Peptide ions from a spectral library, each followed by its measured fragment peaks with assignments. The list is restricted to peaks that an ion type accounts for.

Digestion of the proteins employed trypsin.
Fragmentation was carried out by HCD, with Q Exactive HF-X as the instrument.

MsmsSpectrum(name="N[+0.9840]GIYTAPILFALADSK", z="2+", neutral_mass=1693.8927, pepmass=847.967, peakList=[(120.083, 16, "Imm-F"), (129.104, 15, "y1-H2O"), (130.088, 10, "y1-NH3"), (136.077, 31, "Imm-Y"), (147.115, 19, "y1"), (234.147, 7, "y2"), (258.148, 18, "a3"), (286.144, 51, "b3"), (300.160, 24, "internal LAD"), (420.216, 8, "y4"), (449.207, 13, "b4"), (533.304, 8, "y5"), (603.284, 16, "b6-H2O"), (604.340, 14, "y6"), (751.400, 13, "y7"), (1074.633, 100, "y10"), (1145.676, 34, "y11"), (1246.713, 32, "y12"), (1409.785, 21, "y13")])
How sure: 95%

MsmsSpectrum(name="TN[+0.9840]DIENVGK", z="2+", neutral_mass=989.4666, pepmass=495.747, peakList=[(102.057, 19, "Imm-E"), (129.104, 100, "y1-H2O"), (130.088, 36, "y1-NH3"), (147.115, 66, "y1"), (186.126, 14, "y2-H2O"), (187.110, 23, "y2-NH3"), (199.074, 21, "b2-H2O"), (204.137, 54, "y2"), (217.085, 37, "b2"), (303.208, 19, "y3"), (314.102, 16, "b3-H2O"), (332.111, 40, "b3"), (357.181, 12, "internal IEN"), (417.256, 30, "y4"), (528.286, 12, "y5-H2O"), (546.296, 69, "y5"), (659.382, 66, "y6"), (774.410, 40, "y7"), (889.439, 70, "y8")])
How sure: 99%